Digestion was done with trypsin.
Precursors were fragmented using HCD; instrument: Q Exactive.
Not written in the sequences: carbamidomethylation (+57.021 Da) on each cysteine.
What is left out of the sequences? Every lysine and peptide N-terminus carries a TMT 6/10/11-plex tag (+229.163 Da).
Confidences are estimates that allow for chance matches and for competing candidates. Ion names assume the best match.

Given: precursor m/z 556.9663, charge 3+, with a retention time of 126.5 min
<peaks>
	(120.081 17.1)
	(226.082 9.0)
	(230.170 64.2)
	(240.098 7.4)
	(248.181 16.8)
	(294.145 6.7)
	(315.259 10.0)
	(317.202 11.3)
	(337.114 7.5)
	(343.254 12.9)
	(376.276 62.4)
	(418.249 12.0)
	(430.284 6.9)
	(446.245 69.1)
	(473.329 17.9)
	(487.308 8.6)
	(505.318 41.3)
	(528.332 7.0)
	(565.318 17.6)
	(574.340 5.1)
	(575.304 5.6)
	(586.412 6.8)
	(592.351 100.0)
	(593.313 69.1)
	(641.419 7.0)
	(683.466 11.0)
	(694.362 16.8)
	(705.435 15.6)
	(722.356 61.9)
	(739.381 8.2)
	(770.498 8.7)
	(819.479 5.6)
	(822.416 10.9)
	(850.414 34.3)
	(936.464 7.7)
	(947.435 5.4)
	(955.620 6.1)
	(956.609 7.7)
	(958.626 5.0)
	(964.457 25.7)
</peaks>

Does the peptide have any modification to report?
Negative.

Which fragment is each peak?
376.276 y(1), 505.318 y(2), 592.351 y(3), 705.435 y(4), 819.479 y(5), 317.202 b(1), 446.245 b(2), 593.313 b(3), 722.356 b(4), 850.414 b(5), 964.457 b(6), 487.308 y(2)-H2O, 574.340 y(3)-H2O, 575.304 b(3)-H2O, 947.435 b(6)-NH3, 418.249 a(2), 565.318 a(3), 694.362 a(4), 822.416 a(5), 936.464 a(6), 120.081 Imm-F, 230.170 cleaved tag

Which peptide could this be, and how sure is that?
SEFEQNLSEK [firm, 99%]

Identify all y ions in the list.
y1, y2, y3, y4 and y5.